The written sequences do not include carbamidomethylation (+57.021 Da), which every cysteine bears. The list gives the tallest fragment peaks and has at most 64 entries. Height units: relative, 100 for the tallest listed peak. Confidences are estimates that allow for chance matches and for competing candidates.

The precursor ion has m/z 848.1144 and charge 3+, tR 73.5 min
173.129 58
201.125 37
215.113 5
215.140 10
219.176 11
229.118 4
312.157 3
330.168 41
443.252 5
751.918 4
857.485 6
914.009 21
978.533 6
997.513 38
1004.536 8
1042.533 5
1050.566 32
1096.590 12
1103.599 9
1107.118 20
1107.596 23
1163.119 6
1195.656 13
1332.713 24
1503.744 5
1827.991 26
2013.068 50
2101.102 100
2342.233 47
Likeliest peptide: TVEISGEGGPLGIHVVPFFSSLSGR (0.90)
Modifications: none
Monoisotopic mass: 2541.3227 Da
Precursor error: -0.5 ppm
Matched intensity: 66%
Cleavages seen: 11 of 24
Measured neutral mass: 2541.321 Da
Residues the ladder does not order: T1-V2, G8-L11, G12-I13, P17-R25
Fragment annotation: a2 173.129 | b2 201.125 | y2-NH3 215.113 | internal VE 229.118 | b3-H2O 312.157 | b3 330.168 | b4 443.252 | y14(2+) 751.918 | y18(2+) 914.009 | y19(2+) 978.533 | y9 997.513 | y21(2+) 1050.566 | y10 1096.590 | b22-H2O(2+) 1103.599 | y23-NH3(2+) 1163.119 | y11 1195.656 | y12 1332.713 | y20 2013.068 | y23 2342.233

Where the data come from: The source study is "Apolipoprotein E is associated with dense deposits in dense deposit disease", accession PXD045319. Sample organism: Homo sapiens. Sample conditions: material: laser-microdissected glomeruli (FFPE kidney biopsy); clinical group: dense deposit disease. Digest: trypsin.